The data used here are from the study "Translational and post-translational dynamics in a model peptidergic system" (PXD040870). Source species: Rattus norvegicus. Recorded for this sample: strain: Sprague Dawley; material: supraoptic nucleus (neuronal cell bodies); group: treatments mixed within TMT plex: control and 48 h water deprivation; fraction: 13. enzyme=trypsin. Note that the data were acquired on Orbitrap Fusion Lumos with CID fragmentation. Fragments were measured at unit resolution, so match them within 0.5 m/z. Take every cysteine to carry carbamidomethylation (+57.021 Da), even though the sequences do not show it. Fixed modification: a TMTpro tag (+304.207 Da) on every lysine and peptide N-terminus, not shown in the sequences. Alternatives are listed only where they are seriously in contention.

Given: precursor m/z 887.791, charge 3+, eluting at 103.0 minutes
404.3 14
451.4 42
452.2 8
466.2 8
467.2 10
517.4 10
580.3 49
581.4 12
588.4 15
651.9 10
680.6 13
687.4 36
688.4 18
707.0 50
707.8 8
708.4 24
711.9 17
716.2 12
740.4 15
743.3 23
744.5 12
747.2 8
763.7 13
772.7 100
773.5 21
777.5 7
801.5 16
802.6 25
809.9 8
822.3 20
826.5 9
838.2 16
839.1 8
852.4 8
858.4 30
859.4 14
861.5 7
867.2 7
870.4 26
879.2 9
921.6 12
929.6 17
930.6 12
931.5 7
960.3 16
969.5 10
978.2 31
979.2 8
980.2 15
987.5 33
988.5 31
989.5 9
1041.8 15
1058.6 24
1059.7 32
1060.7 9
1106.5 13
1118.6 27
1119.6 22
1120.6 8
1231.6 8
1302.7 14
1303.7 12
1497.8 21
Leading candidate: VLAVNQEN(+0.98)EQLMEDYEK - likely / VLAVN(+0.98)QENEQLMEDYEK - long shot
These differ only in where the modification sits.
Ion assignments for the leading candidate:
772.7: b11++
707.0: b10-H2O++
580.3: y2
451.4: y1
687.4: b4
987.5: y5
858.4: y4
1118.6: y6
802.6: y10++
1058.6: b7
743.3: y3
1119.6: y6 isotope
688.4: b4 isotope
929.6: b6
838.2: b12++
960.3: b14++
801.5: b5
588.4: b3
1041.8: b15++
859.4: y4 isotope
404.3: b1
1302.7: b9
1106.5: b16++
680.6: y8++
716.2: b10++
1303.7: b9 isotope
930.6: b6 isotope
581.4: y2 isotope
744.5: y3 isotope
651.9: b9++
517.4: b2
969.5: y5-H2O
452.2: y1 isotope
1231.6: y7
867.2: y11++